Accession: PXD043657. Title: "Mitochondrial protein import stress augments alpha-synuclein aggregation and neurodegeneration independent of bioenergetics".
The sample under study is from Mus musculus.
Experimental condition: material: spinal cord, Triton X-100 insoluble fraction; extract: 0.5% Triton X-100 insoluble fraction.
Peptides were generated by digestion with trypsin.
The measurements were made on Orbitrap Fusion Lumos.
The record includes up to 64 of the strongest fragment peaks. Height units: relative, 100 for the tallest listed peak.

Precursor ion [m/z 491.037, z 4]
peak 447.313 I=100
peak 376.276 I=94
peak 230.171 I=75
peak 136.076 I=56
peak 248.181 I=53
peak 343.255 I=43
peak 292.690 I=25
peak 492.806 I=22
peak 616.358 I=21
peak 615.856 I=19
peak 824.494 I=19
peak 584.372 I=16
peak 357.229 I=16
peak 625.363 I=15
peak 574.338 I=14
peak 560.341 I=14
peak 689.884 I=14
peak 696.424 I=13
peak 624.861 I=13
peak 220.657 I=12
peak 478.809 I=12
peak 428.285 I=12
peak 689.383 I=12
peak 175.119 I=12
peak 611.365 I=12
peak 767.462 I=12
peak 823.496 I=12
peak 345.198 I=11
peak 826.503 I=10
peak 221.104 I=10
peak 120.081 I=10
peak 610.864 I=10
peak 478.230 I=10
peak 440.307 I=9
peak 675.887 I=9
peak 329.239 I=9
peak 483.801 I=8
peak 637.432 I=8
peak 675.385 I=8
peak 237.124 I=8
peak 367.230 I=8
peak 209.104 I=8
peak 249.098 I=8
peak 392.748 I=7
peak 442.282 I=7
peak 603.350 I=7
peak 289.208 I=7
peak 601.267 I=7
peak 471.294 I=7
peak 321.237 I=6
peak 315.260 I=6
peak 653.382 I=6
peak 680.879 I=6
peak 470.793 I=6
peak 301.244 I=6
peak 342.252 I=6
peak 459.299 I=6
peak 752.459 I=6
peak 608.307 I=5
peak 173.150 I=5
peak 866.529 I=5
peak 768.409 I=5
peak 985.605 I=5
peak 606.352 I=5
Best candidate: [TMT6plex]-VIRDAVTYTEHAK[TMT6plex]
Certainty: 99%
Modifications: a TMT 6/10/11-plex tag on the N-terminus and a TMT 6/10/11-plex tag on K13
Chemical formula: C82[13C]8H147N21[15N]2O25
Backbone bonds with an ion: 10 of 12
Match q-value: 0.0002
Precursor neutral mass: 1960.119 Da
Peptide ends: one end was not made by the enzyme
What each peak is: y(2) (447.313), y(1) (376.276), whole tag (230.171), imm Y (136.076), y(3)^2+ (292.690), b(7)^2+ (492.806), b(9)-18^2+ isotope (616.358), b(9)-18^2+ (615.856), y(3) (584.372), b(4)^2+ (357.229), b(9)^2+ isotope (625.363), b(8)^2+ (574.338), b(10)^2+ isotope (689.884), b(4)-17 (696.424), b(9)^2+ (624.861), b(10)^2+ (689.383), b(5)-17 (767.462), b(1) (329.239), b(7)-18^2+ (483.801), int(HA) (209.104), b(5)^2+ (392.748), b(6)^2+ (442.282), a(1) (301.244), b(6)-17 (866.529)